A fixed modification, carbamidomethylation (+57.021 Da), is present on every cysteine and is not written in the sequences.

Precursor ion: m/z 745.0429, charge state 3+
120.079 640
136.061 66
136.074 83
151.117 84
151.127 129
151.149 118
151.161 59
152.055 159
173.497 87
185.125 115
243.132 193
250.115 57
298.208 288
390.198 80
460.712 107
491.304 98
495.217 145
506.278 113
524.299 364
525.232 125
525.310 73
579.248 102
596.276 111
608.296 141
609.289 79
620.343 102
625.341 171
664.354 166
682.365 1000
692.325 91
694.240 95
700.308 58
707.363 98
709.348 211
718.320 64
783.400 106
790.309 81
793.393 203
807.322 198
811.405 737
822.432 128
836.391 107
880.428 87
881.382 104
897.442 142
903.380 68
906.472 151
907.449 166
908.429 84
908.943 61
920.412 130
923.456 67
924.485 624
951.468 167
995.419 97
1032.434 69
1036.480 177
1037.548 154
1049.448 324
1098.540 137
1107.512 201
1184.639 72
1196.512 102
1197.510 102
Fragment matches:
185.125 → y1+
298.208 → y2+
524.299 → y4+
625.341 → y5+
682.365 → y6+
811.405 → y7+
924.485 → y8+
1037.548 → y9+
1184.639 → y10+
694.240 → b6+
807.322 → b7+
920.412 → b8+
1049.448 → b9+
1196.512 → b10+
506.278 → y4-H2O+
664.354 → y6-H2O+
793.393 → y7-H2O+
906.472 → y8-H2O+
907.449 → y8-NH3+
525.232 → b5-H3PO4+
596.276 → b6-H3PO4+
709.348 → b7-H3PO4+
790.309 → b7-NH3+
822.432 → b8-H3PO4+
903.380 → b8-NH3+
951.468 → b9-H3PO4+
1032.434 → b9-NH3+
1098.540 → b10-H3PO4+
243.132 → int. IE
390.198 → int. IEF
120.079 → immonium F
525.310 → y4+ isotope
1197.510 → b10+ isotope
Candidate: LNS[Phospho]NNALIEFLLEGTPEIR[Label:13C(6)15N(4)]
Match probability: 0.99
PTMs: phosphorylation on S3 and a heavy SILAC label on R19 | Theoretical neutral mass: 2232.1067 Da | Precursor error: +0.1 ppm | Share of listed intensity explained: 70% | Protein's organism: Homo sapiens | Observed mass: 2232.107 Da

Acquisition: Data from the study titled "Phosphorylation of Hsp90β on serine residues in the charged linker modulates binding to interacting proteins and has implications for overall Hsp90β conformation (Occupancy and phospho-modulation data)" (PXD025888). The origin of the sample is Homo sapiens. Measured on Orbitrap Fusion.